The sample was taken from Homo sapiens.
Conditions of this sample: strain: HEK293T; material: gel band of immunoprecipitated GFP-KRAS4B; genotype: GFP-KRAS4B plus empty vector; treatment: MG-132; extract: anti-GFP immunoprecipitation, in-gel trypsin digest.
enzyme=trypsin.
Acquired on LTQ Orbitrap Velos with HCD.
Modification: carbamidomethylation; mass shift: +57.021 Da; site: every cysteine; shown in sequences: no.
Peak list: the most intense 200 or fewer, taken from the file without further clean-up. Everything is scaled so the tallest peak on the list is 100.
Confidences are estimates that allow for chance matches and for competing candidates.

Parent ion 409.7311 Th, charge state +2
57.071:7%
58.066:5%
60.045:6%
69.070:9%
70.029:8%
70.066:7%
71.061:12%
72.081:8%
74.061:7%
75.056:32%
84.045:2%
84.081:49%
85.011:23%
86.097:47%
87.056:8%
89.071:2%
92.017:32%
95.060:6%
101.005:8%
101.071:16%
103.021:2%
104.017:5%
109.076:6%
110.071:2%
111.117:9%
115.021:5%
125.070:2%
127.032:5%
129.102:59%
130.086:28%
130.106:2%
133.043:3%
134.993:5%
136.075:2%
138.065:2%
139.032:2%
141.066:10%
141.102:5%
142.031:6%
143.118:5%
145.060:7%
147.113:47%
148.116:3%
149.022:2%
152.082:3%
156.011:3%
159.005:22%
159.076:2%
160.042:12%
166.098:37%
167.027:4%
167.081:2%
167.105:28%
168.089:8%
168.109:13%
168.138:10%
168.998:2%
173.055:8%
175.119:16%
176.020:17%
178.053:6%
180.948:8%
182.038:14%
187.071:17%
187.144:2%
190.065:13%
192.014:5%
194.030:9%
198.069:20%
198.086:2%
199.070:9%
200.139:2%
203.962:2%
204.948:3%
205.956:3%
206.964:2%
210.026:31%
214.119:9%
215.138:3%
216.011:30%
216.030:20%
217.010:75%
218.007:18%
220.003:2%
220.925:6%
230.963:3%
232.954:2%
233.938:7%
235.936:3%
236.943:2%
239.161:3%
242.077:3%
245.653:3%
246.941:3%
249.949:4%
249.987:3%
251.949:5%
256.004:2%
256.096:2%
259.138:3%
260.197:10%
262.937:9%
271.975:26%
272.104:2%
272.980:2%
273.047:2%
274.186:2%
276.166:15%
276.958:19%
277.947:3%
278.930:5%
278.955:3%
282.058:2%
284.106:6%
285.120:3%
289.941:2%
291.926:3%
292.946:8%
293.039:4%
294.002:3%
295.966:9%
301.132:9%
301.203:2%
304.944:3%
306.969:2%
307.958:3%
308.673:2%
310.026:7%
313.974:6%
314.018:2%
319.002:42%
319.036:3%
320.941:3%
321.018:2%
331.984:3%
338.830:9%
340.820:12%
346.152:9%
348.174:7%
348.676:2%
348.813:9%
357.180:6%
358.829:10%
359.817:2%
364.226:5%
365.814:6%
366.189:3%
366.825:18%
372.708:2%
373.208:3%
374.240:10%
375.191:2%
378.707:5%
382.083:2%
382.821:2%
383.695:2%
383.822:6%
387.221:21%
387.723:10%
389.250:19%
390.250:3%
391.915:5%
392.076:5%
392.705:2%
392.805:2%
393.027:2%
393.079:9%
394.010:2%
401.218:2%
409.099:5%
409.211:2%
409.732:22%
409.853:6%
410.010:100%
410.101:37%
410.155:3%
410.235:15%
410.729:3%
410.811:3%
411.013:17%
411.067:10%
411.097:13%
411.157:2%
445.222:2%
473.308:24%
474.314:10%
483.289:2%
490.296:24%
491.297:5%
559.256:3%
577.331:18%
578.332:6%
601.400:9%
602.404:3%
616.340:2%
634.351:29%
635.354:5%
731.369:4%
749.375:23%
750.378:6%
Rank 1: KANMNLK (medium, 75%)
Observed mass: 817.448 Da
Labelled peaks: y1-H2O at 129.10, imm K-NH3 at 84.08, imm L/I at 86.10, y1 at 147.11, y1-NH3 at 130.09, parent++ at 409.73, y3 at 374.24, y2 at 260.20, imm N at 87.06, b5 at 559.26, y1 M+1 at 148.12, parent-NH3++ at 401.22, b2 at 200.14, b4 at 445.22, y1-H2O M+1 at 130.11